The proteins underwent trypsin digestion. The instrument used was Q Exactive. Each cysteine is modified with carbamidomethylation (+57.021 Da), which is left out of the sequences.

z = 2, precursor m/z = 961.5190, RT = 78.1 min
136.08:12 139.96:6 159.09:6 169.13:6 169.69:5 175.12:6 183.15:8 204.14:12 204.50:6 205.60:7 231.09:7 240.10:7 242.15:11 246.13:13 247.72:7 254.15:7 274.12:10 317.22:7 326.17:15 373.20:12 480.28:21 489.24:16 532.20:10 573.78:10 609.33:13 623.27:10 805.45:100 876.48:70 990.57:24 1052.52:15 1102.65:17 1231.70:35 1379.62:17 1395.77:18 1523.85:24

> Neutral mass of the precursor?
A neutral mass of 1921.023 Da follows from (m/z − 1.00728) × 2.

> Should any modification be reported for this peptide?
No, there is none to report.

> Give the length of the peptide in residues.
The peptide is 17 residues long.

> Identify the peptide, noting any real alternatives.
GTLQQYELLAPVEYLGK - firm, 99%

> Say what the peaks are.
y7+ = 805.45 | y8+ = 876.48 | y11+ = 1231.70 | y4+ = 480.28 | y10+ = 1102.65 | int(PVEY) = 489.24 | int(PVE) = 326.17 | y5+ = 609.33 | y2+ = 204.14 | imm(Y) = 136.08 | int(LQ) = 242.15 | b3-H2O+ = 254.15 | y3+ = 317.22

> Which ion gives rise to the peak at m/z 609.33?
Ion y5+ is the peak at m/z 609.33: the last 5 residues (EYLGK), charge 1+.

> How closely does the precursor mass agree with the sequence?
+2.0 ppm, based on a calculated m/z of 961.5171.